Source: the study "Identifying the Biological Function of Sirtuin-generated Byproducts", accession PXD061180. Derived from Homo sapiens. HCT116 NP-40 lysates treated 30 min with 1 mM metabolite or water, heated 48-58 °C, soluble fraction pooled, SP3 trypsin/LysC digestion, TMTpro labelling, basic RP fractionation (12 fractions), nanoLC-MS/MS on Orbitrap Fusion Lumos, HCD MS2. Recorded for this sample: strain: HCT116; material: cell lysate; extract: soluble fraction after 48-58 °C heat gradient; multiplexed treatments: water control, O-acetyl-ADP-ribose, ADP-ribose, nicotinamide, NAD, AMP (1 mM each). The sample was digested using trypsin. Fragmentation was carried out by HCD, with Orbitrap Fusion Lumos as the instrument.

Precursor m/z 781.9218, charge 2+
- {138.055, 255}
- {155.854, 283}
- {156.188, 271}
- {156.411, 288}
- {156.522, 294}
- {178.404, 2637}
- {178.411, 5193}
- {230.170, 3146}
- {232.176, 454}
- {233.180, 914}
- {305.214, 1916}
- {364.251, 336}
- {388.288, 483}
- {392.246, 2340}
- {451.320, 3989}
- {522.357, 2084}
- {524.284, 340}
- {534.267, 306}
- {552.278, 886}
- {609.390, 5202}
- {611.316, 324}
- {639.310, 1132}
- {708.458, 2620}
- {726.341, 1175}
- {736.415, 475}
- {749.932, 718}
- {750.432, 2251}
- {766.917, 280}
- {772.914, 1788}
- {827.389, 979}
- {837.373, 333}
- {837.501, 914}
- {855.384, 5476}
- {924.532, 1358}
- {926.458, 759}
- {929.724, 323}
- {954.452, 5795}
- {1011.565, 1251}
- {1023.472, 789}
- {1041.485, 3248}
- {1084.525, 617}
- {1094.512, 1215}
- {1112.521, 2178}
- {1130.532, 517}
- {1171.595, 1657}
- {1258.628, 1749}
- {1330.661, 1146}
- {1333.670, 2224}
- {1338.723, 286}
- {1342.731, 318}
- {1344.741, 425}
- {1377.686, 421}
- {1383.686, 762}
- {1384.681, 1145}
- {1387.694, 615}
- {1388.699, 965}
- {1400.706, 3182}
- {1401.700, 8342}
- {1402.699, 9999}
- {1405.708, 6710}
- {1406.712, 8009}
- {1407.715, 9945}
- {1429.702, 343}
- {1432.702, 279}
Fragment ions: whole tag 305.214; a1 364.251; b1 392.246; y1 451.320; y2 522.357; a2 524.284; b2-H2O 534.267; b2 552.278; y3 609.390; a3 611.316; b3 639.310; y4 708.458; b4 726.341; parent-H2O 2+ 772.914; a5 827.389; b5-H2O 837.373; y5 837.501; b5 855.384; y6 924.532; a6 926.458; b6 954.452; y7 1011.565; b7-H2O 1023.472; b7 1041.485; a8 1084.525; b8-H2O 1094.512; b8 1112.521; y8 1171.595
Peptide: [TMTpro]-SC[Carbamidomethyl]SSEVSAK[TMTpro] (prob. 99%)
Calculated monoisotopic mass: 1561.8267 Da
Mass error: +1.5 ppm
Share of listed intensity explained: 40%
Bonds covered: 8 of 8
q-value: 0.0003
Protein: Tripeptidyl-peptidase 2 (TPP2, P29144)
Position in protein: 679-687
Organism: Homo sapiens
Precursor neutral mass: 1561.829 Da
Cleavage: one end was not made by the enzyme
Order not fixed by the main ion series: none